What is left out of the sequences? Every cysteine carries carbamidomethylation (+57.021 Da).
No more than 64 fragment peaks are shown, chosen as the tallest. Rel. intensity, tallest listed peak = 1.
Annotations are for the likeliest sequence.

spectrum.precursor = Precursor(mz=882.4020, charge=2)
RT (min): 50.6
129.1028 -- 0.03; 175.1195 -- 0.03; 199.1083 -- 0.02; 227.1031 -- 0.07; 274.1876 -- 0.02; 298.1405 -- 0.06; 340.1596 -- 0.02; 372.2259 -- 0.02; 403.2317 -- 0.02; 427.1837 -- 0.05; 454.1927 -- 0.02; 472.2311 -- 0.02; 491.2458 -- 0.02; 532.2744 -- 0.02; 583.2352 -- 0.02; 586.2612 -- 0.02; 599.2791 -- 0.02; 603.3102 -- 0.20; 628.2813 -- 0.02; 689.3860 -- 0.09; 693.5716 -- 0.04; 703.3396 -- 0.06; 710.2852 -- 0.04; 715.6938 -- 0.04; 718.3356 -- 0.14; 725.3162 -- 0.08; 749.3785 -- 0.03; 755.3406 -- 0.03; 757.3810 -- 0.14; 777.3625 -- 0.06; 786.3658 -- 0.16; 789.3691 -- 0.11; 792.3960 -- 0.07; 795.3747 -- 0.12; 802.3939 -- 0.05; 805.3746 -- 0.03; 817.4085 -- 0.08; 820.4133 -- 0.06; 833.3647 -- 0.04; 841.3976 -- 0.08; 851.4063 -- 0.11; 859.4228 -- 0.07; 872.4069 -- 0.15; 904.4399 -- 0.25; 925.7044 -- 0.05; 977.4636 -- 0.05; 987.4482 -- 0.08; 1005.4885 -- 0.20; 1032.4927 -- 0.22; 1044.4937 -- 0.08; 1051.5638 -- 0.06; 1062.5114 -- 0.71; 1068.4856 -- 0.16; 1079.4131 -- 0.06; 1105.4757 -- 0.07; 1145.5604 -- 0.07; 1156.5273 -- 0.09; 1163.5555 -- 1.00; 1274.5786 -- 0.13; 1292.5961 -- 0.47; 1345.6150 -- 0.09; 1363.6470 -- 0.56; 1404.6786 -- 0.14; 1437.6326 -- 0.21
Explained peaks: 175.1195 y(1) +R | 274.1876 y(2) +V | 403.2317 y(3) +E | 532.2744 y(4) +E | 603.3102 y(5) +A | 718.3356 y(6) +D | 817.4085 y(7) +V | 904.4399 y(8) +S | 1005.4885 y(9) +T | 1062.5114 y(10) +G | 1163.5555 y(11) +T | 1292.5961 y(12) +E | 1363.6470 y(13) +A | 795.3747 y(15)^2+ +PE | 1044.4937 y(10)-H2O | 1145.5604 y(11)-H2O | 1274.5786 y(12)-H2O | 1345.6150 y(13)-H2O | 786.3658 y(15)-H2O^2+ | 454.1927 b(5)-H2O | 583.2352 b(6)-H2O | 199.1083 internal-PE-CO | 227.1031 internal-PE | 298.1405 internal-PEA | 427.1837 internal-PEAE
Leading candidate: SSPEAETGTSVDAEEVR
Certainty: 99%
Runners-up: -
Explained intensity: 63%
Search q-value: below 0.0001
Protein: Putative transmembrane protein (BN1205_043935, V4YYS4)
Protein's organism: Toxoplasma gondii
Neutral mass: 1762.789 Da

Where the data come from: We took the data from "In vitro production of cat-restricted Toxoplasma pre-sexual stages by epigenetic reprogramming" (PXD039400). The study's record names Homo sapiens and Toxoplasma gondii RH. Sample conditions: strain: RH AP2XII-1 mAID / AP2XI-2 mAID; material: infected human foreskin fibroblast cells; genotype: AP2XII-1 and AP2XI-2 conditional double knockdown (auxin-inducible degron); treatment: indole-3-acetic acid (AP2 depletion); time: 48 h; medium: DMEM with 10% fetal bovine serum. Peptides were generated by digestion with trypsin. For these measurements the instrument was Q Exactive HF.